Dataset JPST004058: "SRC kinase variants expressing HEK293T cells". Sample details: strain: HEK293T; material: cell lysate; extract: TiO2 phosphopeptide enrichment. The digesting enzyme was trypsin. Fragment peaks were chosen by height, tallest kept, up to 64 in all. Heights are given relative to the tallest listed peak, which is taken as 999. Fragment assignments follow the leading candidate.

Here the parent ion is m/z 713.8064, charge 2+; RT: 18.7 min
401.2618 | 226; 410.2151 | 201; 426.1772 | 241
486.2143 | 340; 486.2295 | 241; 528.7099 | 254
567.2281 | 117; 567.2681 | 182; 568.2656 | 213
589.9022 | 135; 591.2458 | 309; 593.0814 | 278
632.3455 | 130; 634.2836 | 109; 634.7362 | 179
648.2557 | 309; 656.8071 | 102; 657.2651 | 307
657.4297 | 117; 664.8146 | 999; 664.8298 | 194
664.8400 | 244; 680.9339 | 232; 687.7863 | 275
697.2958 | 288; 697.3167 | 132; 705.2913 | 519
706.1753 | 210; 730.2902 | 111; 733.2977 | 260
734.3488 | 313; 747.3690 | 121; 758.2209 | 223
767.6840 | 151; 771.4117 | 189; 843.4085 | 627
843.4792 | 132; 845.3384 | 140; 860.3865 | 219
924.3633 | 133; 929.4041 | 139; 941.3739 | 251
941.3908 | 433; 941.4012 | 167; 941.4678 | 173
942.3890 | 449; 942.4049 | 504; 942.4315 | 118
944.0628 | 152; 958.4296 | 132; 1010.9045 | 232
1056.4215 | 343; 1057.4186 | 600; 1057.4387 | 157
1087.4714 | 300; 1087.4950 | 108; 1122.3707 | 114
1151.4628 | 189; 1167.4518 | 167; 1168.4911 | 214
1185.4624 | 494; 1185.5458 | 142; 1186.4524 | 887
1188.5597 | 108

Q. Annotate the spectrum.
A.
mz,ion
567.2281,y(4)
730.2902,y(5) +Y
941.3908,y(7) +PN
1056.4215,y(8) +D
528.7099,y(8)^2+
1185.4624,y(9) +E
657.2651,y(10)^2+ +Q
486.2143,b(4)
697.3167,b(6) +PN
860.3865,b(7) +Y
843.4085,y(7)-98
924.3633,y(7)-17
958.4296,y(8)-98
1087.4714,y(9)-98
1167.4518,y(9)-18
648.2557,y(10)-18^2+
929.4041,b(8)-98
664.8146,prec-98^2+
705.2913,prec-17^2+
942.3890,y(7) M+1

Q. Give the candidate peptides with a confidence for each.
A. LQEDPNYS[+79.9663]PQR [high]

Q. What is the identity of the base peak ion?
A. The peak at m/z 664.8146 comes from prec-98^2+, that is, the whole peptide after loss of phosphoric acid.